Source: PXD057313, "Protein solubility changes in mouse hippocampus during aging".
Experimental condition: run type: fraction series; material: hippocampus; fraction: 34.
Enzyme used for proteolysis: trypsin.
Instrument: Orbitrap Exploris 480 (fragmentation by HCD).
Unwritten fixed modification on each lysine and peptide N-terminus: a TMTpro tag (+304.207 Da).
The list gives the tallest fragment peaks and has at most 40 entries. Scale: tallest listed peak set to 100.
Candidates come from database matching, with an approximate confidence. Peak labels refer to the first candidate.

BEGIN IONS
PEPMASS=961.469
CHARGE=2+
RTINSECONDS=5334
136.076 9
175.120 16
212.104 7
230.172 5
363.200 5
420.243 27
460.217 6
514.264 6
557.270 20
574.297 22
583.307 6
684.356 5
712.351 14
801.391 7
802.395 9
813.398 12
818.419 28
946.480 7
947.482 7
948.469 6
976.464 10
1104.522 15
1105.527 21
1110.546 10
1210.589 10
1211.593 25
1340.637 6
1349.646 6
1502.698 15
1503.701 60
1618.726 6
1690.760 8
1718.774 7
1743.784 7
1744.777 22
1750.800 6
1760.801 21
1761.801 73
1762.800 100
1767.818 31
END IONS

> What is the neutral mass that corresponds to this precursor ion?
It comes to 1920.923 Da, via (m/z − 1.00728) × 2.

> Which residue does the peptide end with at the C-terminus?
Arginine, symbol R.

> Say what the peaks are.
y1 +R 175.120, y3 +ST 363.200, y5 +PN 574.297, y7 +PF 818.419, y8 +Q 946.480, y10 +TY 1210.589, y12 +YE 1502.698, b1 +D 420.243, b2 +Y 583.307, b3 +E 712.351, b4 +T 813.398, b5 +Y 976.464, b6 +Q 1104.522, y4-NH3 460.217, y5-NH3 557.270, y7-NH3 801.391, a3 684.356, a5 948.469, imm Y 136.076, y8 isotope 947.482

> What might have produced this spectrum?
* DYETYQPFPNSTR | 99%

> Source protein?
Catenin delta-2 (Ctnnd2, O35927), residues 1175 to 1187.

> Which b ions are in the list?
b1, b2, b3, b4, b5 and b6.

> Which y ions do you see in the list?
y1, y3, y5, y7, y8, y10 and y12.